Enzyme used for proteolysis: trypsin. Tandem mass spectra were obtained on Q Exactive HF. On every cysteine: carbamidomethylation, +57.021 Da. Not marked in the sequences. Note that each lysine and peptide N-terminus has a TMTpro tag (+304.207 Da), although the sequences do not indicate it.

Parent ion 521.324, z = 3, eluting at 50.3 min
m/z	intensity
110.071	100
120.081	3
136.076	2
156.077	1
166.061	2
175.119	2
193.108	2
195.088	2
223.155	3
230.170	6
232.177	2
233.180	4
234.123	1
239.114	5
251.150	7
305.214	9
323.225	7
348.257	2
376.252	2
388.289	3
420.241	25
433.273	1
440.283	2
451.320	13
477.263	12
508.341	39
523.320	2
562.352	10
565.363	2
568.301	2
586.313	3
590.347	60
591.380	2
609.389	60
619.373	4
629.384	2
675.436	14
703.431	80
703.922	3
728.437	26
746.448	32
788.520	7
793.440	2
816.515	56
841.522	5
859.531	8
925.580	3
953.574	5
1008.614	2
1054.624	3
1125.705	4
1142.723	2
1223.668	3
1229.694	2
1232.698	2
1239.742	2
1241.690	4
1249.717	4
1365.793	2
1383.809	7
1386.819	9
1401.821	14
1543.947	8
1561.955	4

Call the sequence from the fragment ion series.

The precursor m/z of 521.324 at charge 3+ translates to a neutral mass of 1560.950 Da.

y series, read from the C-terminus, starting from water plus a proton (19.018):
y1 451.320: +432.302 = K(+304.21)
y2 508.341: +57.021 = G
y3 609.389: +101.048 = T
y4 746.448: +137.059 = H
y5 859.531: +113.083 = L/I
y 1142.723: +283.192 = a gap (residues unknown)
MH+ minus the last y ion: 419.23 = tentatively D, after taking off the terminal +304.21

Take a proton (1.007) as the start and read the b series from the N-terminus:
b1 420.241: +419.234 = tentatively D, after taking off the terminal +304.21
b2 477.263: +57.022 = G
b3 590.347: +113.084 = L/I
b4 703.431: +113.084 = L/I
b5 816.515: +113.084 = L/I
b6 953.574: +137.059 = H
b7 1054.624: +101.050 = T
What is left from the last b ion to MH+ less water: 489.32 = a mass that would fit G + K(+304.21)

Result: {419.234}GLLLHTGK, incomplete where a mass is shown. Read L as L or I.

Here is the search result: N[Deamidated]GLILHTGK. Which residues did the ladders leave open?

[TMTpro]-N[Deamidated] accounts for the 419.234 gap (calc. 419.234).
Its calculated mass is 1560.948 Da, and the precursor gives 1560.950.

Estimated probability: 99%
Annotated peaks:
m/z 451.320: y1 +K
m/z 508.341: y2 +G
m/z 609.389: y3 +T
m/z 746.448: y4 +H
m/z 859.531: y5 +L
m/z 1142.723: y8 +GLI
m/z 420.241: b1 +N[Deamidated]
m/z 477.263: b2 +G
m/z 590.347: b3 +L
m/z 703.431: b4 +I
m/z 816.515: b5 +L
m/z 953.574: b6 +H
m/z 1054.624: b7 +T
m/z 591.380: y3-H2O
m/z 728.437: y4-H2O
m/z 841.522: y5-H2O
m/z 1125.705: y8-NH3
m/z 562.352: a3
m/z 675.436: a4
m/z 788.520: a5
m/z 925.580: a6
m/z 1561.955: p
m/z 223.155: int LH-CO
m/z 239.114: int HT
m/z 251.150: int LH
m/z 110.071: immonium H
m/z 305.214: cleaved tag